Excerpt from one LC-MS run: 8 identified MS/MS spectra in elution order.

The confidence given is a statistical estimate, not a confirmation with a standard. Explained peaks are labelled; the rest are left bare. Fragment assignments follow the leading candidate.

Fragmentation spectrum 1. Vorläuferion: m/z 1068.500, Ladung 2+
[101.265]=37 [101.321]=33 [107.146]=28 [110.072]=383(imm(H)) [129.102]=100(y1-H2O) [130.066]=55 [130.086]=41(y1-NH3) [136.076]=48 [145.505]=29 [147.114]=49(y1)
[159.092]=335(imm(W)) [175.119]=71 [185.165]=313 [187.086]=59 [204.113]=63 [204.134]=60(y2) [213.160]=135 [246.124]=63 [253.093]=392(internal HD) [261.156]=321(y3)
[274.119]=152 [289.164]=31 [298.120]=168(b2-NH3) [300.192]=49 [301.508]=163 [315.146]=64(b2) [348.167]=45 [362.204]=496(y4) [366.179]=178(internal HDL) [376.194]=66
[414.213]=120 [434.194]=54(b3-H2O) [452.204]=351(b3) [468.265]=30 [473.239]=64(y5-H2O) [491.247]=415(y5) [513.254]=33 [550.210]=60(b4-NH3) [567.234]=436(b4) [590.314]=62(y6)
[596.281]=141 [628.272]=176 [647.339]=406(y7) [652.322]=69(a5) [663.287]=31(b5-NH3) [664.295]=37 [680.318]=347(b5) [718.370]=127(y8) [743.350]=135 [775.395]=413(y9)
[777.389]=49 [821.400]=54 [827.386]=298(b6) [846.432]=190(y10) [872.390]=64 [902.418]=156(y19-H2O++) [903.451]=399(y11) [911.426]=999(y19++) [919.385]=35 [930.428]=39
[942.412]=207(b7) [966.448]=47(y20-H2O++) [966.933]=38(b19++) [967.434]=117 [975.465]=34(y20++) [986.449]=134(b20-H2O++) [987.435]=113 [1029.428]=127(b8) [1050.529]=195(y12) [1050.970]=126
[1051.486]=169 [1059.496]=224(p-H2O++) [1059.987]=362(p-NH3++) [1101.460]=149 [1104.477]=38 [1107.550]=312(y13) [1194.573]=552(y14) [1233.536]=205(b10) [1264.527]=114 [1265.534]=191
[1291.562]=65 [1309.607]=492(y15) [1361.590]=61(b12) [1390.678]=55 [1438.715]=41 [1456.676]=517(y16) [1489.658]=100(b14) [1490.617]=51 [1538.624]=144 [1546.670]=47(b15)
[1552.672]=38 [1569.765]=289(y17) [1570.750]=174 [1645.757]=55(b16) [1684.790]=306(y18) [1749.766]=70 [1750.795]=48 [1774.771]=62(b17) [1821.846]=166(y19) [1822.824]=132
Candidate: WQHDLFDSGFGAGAGVETGGK
Reliability: fairly high, 90%
Elemental formula: C95H134N26O31
Cleavages seen: 20 of 20
Taxon: Gallus gallus
Precursor neutral mass: 2134.985 Da

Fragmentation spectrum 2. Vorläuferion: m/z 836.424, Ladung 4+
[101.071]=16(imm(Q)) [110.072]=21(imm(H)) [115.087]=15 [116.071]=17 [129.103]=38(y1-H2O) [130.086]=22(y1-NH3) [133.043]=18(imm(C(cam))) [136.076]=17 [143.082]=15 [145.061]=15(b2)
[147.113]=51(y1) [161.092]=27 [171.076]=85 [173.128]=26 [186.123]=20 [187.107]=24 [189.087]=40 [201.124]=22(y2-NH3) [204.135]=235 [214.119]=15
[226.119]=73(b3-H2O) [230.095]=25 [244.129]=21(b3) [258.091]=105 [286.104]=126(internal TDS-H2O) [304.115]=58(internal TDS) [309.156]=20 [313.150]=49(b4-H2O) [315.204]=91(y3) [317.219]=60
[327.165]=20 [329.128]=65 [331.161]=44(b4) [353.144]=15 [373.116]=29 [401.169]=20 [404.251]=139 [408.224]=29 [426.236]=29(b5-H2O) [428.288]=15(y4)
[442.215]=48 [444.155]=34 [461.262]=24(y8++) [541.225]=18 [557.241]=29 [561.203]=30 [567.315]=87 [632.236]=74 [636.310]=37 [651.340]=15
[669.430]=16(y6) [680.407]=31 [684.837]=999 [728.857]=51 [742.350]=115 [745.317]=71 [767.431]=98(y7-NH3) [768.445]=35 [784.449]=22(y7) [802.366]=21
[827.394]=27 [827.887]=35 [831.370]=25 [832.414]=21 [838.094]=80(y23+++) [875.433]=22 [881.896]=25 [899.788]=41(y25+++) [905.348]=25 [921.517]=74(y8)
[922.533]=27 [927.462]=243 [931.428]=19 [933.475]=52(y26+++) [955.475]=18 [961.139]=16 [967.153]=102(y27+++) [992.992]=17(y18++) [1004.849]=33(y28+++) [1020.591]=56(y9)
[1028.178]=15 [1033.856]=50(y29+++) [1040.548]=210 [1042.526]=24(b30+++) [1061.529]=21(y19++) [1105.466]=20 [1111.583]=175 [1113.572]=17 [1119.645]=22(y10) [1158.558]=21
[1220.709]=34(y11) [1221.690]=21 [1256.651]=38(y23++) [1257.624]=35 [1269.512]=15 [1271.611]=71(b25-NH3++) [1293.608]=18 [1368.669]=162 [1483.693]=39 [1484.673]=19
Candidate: GSVSLTTGQPVGHHTDSC[+57.0215]STLTVVHDLQLPAK
Reliability: high, 99%
Elemental formula: C142H232N42O49S
Cleavages seen: 19 of 31
Precursor neutral mass: 3341.667 Da

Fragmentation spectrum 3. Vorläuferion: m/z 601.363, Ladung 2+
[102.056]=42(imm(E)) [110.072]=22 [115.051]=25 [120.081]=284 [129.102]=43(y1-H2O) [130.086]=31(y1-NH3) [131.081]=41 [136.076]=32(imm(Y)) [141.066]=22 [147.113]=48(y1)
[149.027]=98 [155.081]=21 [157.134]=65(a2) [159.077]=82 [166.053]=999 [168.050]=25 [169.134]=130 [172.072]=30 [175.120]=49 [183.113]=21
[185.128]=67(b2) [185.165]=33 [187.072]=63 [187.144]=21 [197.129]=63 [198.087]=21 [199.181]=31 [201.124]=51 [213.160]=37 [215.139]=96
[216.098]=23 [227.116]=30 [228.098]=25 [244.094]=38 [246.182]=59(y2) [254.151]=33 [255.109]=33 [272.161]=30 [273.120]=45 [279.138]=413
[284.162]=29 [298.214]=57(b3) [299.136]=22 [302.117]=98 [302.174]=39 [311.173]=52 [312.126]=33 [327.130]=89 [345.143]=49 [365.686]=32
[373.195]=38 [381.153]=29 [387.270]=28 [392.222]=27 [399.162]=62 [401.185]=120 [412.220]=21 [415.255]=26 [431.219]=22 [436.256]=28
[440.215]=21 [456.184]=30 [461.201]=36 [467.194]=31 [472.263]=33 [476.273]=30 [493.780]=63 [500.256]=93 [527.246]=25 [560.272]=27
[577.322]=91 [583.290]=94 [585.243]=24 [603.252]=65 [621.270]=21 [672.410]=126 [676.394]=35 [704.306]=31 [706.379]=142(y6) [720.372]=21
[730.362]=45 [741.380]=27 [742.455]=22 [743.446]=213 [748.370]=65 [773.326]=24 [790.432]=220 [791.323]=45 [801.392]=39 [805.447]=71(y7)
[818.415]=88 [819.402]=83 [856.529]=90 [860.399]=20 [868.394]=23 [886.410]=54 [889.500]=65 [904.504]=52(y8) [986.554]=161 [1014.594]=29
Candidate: ALIVVPYAEVK
Reliability: fairly high, 90%
Elemental formula: C58H96N12O15
Cleavages seen: 6 of 10
Taxon: Sus scrofa
Precursor neutral mass: 1200.711 Da

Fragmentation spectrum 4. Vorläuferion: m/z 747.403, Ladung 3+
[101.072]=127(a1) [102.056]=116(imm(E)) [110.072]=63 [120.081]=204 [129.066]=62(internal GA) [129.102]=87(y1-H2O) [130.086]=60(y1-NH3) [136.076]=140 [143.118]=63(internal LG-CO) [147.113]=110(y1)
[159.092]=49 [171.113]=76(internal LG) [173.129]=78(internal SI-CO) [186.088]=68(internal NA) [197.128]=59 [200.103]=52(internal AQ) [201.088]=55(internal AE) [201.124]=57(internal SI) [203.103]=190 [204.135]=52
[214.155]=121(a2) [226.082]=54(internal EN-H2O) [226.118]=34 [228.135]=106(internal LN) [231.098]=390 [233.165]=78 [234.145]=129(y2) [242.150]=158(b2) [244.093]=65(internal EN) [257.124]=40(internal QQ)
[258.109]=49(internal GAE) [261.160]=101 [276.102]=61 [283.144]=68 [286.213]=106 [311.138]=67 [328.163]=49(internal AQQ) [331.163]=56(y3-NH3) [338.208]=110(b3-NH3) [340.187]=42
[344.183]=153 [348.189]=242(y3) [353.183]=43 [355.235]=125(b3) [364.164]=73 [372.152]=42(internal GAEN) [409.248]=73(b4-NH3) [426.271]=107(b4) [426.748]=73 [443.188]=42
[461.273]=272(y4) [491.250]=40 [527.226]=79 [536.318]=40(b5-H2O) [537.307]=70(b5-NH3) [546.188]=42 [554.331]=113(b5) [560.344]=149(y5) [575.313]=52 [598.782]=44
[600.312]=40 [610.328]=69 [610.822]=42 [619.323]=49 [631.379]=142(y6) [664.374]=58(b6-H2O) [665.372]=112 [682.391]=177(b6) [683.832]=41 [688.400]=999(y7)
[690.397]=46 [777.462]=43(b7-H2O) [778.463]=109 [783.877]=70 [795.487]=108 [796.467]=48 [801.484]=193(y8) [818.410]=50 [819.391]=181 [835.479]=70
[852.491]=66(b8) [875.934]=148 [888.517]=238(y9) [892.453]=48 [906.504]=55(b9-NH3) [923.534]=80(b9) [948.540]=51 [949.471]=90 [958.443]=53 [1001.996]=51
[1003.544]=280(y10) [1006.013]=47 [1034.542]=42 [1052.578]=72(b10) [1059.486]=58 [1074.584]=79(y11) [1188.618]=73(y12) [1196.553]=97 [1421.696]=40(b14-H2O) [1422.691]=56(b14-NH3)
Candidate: QLLAQQLGAENADSIGAVLNSK
Reliability: high, 99%
Elemental formula: C95H162N28O34
Cleavages seen: 19 of 21
Taxon: Gallus gallus
Precursor neutral mass: 2239.187 Da
Probably mixed in: TELFIAAEGIHTGQFVYC[+57.0215]GK/3 at m/z 747.71, with y2 204.135, b2 231.098, b3 344.183, y3 364.164, b4 491.250, y4 527.226, y8 958.443, y10 1196.553

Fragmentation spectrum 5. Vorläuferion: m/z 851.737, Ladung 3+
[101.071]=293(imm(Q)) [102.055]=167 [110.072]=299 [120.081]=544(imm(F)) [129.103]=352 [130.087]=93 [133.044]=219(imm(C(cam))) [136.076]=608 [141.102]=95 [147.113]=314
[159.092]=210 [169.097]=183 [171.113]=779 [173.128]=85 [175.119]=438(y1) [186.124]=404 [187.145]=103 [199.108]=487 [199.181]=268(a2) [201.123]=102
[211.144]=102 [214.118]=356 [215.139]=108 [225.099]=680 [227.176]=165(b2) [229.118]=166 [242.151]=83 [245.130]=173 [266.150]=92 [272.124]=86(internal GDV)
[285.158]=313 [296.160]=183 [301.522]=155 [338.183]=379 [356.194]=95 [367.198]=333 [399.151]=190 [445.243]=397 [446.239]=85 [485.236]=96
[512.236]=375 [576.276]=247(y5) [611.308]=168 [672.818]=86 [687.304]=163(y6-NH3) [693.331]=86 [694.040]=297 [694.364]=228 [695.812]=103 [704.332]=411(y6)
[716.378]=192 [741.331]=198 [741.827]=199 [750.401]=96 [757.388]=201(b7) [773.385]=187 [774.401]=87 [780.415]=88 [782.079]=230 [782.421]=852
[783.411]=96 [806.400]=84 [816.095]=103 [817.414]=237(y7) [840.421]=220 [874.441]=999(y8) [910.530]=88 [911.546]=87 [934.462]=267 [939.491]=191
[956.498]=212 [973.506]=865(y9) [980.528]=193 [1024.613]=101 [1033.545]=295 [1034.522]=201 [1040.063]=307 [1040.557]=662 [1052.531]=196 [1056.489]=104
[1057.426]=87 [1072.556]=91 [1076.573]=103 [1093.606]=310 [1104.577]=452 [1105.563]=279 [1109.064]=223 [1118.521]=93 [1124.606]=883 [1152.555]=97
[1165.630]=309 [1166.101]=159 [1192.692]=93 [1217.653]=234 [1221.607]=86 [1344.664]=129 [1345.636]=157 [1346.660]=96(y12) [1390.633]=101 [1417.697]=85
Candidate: LLGDVC[+57.0215]VSFTDNC[+57.0215]VVGIQANTDR
Reliability: fairly high, 90%
Elemental formula: C106H173N31O38S2
Cleavages seen: 9 of 22
Taxon: Gallus gallus
Precursor neutral mass: 2552.189 Da

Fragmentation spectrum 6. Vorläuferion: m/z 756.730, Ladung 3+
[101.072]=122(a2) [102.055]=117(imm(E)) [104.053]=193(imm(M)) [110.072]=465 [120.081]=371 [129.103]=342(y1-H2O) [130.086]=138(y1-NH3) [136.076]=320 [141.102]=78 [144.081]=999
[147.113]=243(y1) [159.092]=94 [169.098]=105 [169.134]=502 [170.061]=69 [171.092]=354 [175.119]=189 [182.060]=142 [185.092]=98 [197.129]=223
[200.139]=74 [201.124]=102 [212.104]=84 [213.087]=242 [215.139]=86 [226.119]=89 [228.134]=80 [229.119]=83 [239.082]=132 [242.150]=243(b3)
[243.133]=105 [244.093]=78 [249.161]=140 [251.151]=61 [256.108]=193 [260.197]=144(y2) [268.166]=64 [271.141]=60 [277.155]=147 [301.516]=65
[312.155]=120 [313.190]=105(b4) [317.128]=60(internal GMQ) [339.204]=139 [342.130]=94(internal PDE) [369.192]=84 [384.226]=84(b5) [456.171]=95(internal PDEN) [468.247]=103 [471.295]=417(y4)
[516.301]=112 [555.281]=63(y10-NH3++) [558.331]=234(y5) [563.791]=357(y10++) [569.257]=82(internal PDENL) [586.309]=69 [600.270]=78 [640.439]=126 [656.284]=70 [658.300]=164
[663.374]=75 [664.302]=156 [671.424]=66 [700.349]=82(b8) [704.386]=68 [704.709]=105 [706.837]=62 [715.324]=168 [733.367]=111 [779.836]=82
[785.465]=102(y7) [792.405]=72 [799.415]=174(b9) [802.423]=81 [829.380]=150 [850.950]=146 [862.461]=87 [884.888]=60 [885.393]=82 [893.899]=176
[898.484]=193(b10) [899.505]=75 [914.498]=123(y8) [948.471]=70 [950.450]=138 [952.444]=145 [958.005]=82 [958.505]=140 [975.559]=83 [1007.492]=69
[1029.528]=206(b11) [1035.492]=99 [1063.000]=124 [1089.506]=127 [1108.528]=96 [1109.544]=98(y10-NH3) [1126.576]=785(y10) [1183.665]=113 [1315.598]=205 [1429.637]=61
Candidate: GALAAGMQVVMIPDENLSPNLK
Reliability: high, 99%
Elemental formula: C98H166N26O31S2
Cleavages seen: 14 of 21
Taxon: Gallus gallus
Precursor neutral mass: 2267.168 Da

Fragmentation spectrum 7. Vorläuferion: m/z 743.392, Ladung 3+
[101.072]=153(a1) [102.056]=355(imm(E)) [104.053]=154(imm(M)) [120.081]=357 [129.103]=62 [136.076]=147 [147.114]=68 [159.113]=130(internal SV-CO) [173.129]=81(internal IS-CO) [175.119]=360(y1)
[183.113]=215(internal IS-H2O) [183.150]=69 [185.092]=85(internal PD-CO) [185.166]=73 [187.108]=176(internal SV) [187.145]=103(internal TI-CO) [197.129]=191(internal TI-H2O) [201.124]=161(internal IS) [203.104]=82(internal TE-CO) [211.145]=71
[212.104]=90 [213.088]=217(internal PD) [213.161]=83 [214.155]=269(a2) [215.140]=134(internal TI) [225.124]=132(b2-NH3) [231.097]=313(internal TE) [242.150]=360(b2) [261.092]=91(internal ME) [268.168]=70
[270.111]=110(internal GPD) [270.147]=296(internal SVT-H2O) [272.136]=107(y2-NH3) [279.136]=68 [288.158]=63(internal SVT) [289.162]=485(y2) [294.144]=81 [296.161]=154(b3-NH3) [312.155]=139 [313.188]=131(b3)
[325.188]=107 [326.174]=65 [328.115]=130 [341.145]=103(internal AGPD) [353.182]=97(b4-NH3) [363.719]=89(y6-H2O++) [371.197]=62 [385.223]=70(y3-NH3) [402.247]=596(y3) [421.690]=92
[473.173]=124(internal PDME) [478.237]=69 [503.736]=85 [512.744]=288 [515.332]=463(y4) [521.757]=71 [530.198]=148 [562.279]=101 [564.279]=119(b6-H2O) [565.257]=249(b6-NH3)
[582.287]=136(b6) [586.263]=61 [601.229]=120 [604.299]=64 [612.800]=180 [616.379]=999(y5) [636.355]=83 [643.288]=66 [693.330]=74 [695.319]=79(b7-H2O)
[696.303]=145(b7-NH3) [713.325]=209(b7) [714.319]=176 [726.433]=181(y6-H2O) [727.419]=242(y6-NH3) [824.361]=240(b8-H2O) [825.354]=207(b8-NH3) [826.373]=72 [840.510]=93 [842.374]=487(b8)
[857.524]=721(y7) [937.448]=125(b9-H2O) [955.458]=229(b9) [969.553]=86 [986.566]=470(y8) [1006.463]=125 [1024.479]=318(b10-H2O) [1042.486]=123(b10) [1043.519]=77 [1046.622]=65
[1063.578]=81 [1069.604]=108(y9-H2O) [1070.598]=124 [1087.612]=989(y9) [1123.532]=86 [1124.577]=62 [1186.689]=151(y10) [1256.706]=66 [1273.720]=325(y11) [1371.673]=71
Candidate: QLAGPDMEISVTELQTILNR
Reliability: high, 99%
Elemental formula: C95H162N26O33S
Cleavages seen: 15 of 19
Precursor neutral mass: 2227.154 Da

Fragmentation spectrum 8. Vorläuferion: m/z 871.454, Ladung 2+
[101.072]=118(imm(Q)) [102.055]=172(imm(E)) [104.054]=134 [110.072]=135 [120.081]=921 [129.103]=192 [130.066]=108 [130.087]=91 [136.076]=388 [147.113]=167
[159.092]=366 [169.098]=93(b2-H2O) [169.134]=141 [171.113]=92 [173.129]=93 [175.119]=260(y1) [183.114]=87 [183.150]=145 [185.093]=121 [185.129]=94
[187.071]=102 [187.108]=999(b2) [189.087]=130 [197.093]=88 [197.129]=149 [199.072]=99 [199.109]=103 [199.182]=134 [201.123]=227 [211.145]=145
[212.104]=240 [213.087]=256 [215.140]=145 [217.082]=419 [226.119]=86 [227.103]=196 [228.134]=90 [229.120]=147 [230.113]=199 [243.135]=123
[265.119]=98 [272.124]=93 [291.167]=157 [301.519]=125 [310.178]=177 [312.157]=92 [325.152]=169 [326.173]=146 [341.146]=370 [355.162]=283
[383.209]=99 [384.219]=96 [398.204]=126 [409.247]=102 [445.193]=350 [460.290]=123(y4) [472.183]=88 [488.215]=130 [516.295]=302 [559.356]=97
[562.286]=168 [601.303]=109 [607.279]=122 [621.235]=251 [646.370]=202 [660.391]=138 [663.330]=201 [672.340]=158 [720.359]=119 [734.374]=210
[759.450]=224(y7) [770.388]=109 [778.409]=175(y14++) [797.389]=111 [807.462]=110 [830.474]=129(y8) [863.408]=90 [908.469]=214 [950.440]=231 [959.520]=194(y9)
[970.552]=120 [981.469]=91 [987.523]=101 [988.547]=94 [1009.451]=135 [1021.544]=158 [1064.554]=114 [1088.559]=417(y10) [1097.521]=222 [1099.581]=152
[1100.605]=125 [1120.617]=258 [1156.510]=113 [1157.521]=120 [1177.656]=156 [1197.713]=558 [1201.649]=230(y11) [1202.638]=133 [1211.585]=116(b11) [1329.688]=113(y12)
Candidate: VSPEQIEEAVEAVVSR
Reliability: high, 99%
Elemental formula: C74H124N20O28
Cleavages seen: 10 of 15
Precursor neutral mass: 1740.893 Da

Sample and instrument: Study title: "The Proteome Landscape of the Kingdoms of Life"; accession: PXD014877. Conditions of this sample: organism: Gallus gallus; fraction: high-pH fraction 7. Proteins were proteolysed with trypsin. For these measurements the instrument was Q Exactive and fragmentation was done by HCD.